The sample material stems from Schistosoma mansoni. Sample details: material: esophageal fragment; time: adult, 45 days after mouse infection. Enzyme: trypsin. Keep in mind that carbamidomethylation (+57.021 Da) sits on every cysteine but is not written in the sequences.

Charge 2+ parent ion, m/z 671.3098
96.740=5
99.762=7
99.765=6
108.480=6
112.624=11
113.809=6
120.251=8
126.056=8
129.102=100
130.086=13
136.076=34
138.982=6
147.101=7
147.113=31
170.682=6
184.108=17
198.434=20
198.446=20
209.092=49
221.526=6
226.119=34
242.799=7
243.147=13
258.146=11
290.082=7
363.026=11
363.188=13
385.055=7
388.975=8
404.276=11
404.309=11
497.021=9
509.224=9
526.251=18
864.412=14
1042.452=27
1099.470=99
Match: NKGCENLYSEK - 0.99
Formula: C55H88N16O21S
Bond coverage: 5 of 10
From protein: RNA helicase (G4V825)
Residues: 1168-1178
Species: Schistosoma mansoni
Neutral mass: 1340.605 Da
Stretches of unproven order: N1-K2, C4-L7, S9-E10
Assigned peaks: 129.102 -> y1-H2O, 1099.470 -> y9, 226.119 -> b2-NH3, 136.076 -> imm Y, 147.113 -> y1, 1042.452 -> y8, 526.251 -> y4, 864.412 -> y7-H2O, 243.147 -> b2, 363.188 -> y3, 130.086 -> y1-NH3, 258.146 -> y2-H2O, 509.224 -> y4-NH3, 290.082 -> internal CE